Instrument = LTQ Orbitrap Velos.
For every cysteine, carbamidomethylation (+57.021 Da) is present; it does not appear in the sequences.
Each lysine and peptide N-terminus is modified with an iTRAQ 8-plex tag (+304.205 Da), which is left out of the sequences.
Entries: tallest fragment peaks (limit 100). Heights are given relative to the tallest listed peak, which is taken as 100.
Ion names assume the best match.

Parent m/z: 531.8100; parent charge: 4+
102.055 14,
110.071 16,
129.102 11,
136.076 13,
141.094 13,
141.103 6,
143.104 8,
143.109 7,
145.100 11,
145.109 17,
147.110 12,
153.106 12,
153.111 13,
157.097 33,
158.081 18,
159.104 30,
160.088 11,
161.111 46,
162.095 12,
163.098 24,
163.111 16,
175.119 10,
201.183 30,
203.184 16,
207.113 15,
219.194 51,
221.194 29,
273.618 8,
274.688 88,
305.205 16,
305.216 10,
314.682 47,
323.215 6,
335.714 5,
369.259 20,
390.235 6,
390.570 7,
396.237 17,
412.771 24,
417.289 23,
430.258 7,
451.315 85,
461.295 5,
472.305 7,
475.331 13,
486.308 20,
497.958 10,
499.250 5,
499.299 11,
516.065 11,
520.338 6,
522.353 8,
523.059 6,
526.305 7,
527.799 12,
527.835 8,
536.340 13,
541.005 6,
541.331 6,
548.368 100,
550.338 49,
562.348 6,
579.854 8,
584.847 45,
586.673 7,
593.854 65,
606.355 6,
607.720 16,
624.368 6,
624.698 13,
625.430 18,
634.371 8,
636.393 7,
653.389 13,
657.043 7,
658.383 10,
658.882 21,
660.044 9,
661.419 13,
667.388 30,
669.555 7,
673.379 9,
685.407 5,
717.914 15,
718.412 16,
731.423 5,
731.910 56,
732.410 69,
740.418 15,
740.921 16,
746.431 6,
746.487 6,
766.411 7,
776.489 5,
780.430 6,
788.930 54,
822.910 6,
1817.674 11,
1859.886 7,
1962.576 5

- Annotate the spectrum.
  * 102.055 = Imm-E
* 274.688 = y_2 2+
* 305.216 = cleaved tag
* 369.259 = b_1 2+
* 412.771 = b_2 2+
* 451.315 = y_1
* 486.308 = b_3 2+
* 541.331 = b_4-H2O 2+
* 548.368 = y_2
* 550.338 = b_4 2+
* 584.847 = b_5-H2O 2+
* 593.854 = b_5 2+
* 658.383 = b_6-H2O 2+
* 658.882 = b_6-NH3 2+
* 667.388 = b_6 2+
* 731.910 = b_7 2+
* 732.410 = b_7 2+ 13C
* 788.930 = b_8 2+

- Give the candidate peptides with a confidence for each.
  KSFQSFENPK
Estimated probability: 0.99
Next best: -

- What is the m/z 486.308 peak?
  You are looking at b_3 2+ at m/z 486.308, which corresponds to the first 3 residues (KSF), charge 2+.

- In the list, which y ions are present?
  y1 and y2.

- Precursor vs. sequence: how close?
  m/z (calc) = 531.8109; error = -1.6 ppm.

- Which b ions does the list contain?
  b1, b2, b3, b4, b5, b6, b7 and b8.